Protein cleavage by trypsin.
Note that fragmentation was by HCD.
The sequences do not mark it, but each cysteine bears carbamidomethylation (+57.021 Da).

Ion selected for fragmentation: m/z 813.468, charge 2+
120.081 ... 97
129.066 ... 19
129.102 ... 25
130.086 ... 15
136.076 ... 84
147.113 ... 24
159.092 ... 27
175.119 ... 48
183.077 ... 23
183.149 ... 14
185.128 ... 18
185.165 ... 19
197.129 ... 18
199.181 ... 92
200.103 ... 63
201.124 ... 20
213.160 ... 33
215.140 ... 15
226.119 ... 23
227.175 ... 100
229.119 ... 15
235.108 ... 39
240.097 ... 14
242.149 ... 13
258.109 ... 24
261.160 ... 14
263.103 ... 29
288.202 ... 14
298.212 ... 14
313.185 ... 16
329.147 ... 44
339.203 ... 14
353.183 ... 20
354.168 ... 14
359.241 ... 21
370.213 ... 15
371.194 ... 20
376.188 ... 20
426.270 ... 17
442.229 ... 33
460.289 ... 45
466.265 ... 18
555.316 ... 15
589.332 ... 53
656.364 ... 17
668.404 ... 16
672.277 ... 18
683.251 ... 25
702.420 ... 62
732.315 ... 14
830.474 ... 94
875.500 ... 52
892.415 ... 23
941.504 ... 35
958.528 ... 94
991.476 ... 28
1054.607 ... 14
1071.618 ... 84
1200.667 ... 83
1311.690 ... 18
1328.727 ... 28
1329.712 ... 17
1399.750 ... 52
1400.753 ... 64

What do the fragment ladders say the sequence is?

The precursor ion (m/z 813.468, charge 2+) has a neutral mass of 1624.921 Da.

Start at 19.018 (water plus a proton) and follow the y series from the C-terminus:
y1 175.119: +156.101 = R
y2 288.202: +113.083 = L/I
y3 359.241: +71.039 = A
y4 460.289: +101.048 = T
y5 589.332: +129.043 = E
y6 702.420: +113.088 = L/I
y7 830.474: +128.054 = Q
y8 958.528: +128.054 = Q
y9 1071.618: +113.090 = L/I
y10 1200.667: +129.049 = E
y11 1328.727: +128.060 = Q
y12 1399.750: +71.023 = A
Spacing between the final y ion and MH+: 226.18 = a mass that would fit L/I + L/I

b-ion ladder, read starting at the N-terminus, from a single proton (1.007):
b2 227.175: +226.168 = a mass that would fit L/I + L/I
b3 298.212: +71.037 = A
b4 426.270: +128.058 = Q
b5 555.316: +129.046 = E
b6 668.404: +113.088 = L/I

These steps get as far as [226.168 Da]AQELQQLETALR, leaving the gaps open. L = Leu or Ile.

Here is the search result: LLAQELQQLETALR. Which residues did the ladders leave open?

226.168 = LL (calculated 226.168)
Total: 1624.915 Da calculated, 1624.921 Da from the precursor.

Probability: 0.99
Peak assignments: [(175.119, "y1"), (288.202, "y2"), (359.241, "y3"), (460.289, "y4"), (589.332, "y5"), (702.420, "y6"), (830.474, "y7"), (958.528, "y8"), (1071.618, "y9"), (1200.667, "y10"), (1328.727, "y11"), (1399.750, "y12"), (227.175, "b2"), (298.212, "b3"), (426.270, "b4"), (555.316, "b5"), (668.404, "b6"), (941.504, "y8-NH3"), (1054.607, "y9-NH3"), (1311.690, "y11-NH3"), (199.181, "a2"), (185.128, "internal-LA"), (200.103, "internal-AQ"), (240.097, "internal-QE-H2O"), (242.149, "internal-LQ"), (258.109, "internal-QE"), (313.185, "internal-LAQ"), (329.147, "internal-AQE"), (353.183, "internal-QEL-H2O"), (371.194, "internal-QEL"), (442.229, "internal-LAQE"), (1400.753, "y12 M+1")]